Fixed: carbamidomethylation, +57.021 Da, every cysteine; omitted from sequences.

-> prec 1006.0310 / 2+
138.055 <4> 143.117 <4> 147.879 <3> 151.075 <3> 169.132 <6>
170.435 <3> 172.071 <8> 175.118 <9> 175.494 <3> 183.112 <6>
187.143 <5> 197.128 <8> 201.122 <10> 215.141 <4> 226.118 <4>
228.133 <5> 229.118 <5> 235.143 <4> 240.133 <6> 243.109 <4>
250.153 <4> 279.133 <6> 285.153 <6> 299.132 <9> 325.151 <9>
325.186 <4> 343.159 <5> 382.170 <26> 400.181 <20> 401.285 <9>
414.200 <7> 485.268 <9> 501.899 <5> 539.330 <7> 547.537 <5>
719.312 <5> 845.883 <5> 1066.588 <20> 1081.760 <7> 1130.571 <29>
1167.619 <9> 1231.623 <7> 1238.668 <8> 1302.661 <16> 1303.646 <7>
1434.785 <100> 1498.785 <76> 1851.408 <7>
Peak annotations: 175.118 = y1, 401.285 = y3, 1130.571 = y9, 1231.623 = y10, 1302.661 = y11, 1498.785 = y13, 229.118 = b2, 343.159 = b3, 400.181 = b4, 1066.588 = y9-CH4SO, 1238.668 = y11-CH4SO, 1434.785 = y13-CH4SO, 325.151 = b3-H2O, 382.170 = b4-H2O, 201.122 = a2, 169.132 = internal PV-CO, 172.071 = internal NG, 197.128 = internal PV, 285.153 = internal NGI
Peptide: EVNGIPVATPEQLM(ox)DIIR (99%)
Mods: oxidation on M14
Elemental formula: C87H147N23O29S
Monoisotopic mass: 2010.0456 Da
Mass error: +0.9 ppm
Bond coverage: 9 of 17
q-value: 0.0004
Stretches of unproven order: E1-V2, P6-V7, P10-D15

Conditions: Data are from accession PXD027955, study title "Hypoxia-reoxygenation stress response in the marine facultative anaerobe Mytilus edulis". This one is from Mytilus edulis. Conditions of this sample: material: digestive gland mitochondria; extract: phosphoprotein enrichment; treatment: normoxic control. Digestion was done with trypsin. The instrument was Q Exactive.